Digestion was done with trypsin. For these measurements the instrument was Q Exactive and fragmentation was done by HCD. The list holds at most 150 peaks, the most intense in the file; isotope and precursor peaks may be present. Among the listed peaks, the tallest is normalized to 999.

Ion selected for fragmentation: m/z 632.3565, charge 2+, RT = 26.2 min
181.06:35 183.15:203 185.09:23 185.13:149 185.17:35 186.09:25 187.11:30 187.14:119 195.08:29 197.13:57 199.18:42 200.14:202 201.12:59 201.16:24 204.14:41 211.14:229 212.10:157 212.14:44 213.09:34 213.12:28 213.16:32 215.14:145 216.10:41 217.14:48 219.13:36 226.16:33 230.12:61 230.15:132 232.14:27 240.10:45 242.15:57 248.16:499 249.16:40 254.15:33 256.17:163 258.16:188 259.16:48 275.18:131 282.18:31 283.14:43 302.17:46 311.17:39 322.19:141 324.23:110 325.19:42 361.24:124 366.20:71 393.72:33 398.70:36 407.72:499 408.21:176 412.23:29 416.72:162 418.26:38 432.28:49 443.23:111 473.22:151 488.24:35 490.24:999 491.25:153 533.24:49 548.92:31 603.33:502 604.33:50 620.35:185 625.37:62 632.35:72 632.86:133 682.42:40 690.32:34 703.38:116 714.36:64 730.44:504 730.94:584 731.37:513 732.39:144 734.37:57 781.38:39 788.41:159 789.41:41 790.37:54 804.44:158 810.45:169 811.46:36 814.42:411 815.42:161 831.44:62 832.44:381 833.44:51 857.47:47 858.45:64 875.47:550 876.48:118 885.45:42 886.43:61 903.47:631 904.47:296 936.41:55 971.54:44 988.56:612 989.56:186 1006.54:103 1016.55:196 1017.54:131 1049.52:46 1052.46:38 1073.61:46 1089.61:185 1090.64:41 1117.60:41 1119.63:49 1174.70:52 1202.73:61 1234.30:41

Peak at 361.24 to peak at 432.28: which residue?
The spacing of 71.04 matches alanine (A), whose residue mass is 71.04.

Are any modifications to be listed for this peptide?
No modifications to list.

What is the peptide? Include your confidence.
1) RFADLQTALTK (99%)

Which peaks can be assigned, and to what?
* 490.24 = b(4)
* 903.47 = b(8)
* 988.56 = a(9)
* 875.47 = a(8)
* 603.33 = b(5)
* 248.16 = y(2)
* 407.72 = b(7)-18^2
* 814.42 = b(7)-18
* 832.44 = b(7)
* 904.47 = b(8) M+1
* 1016.55 = b(9)
* 989.56 = a(9) M+1
* 1089.61 = a(10)
* 408.21 = b(7)-18^2 M+1
* 416.72 = b(7)^2
* 815.42 = b(7)-18 M+1
* 804.44 = a(7)
* 212.10 = internal QT-18
* 491.25 = b(4) M+1
* 473.22 = b(4)-17
* 185.13 = internal AL
* 215.14 = internal LT
* 230.15 = y(2)-18
* 361.24 = y(3)
* 187.14 = internal LT-28
* 876.48 = a(8) M+1
* 443.23 = b(8)-18^2
* 366.20 = b(6)^2
* 714.36 = b(6)-17
* 230.12 = internal QT
* 197.13 = internal LT-18
* 242.15 = internal LQ
* 833.44 = b(7) M+1
* 604.33 = b(5) M+1
* 432.28 = y(4)
* 302.17 = b(5)^2
* 885.45 = b(8)-18
* 1117.60 = b(10)
* 249.16 = y(2) M+1

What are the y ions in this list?
y2, y3 and y4.

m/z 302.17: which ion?
At m/z 302.17: b(5)^2, corresponding to the first 5 residues (RFADL), charge 2+.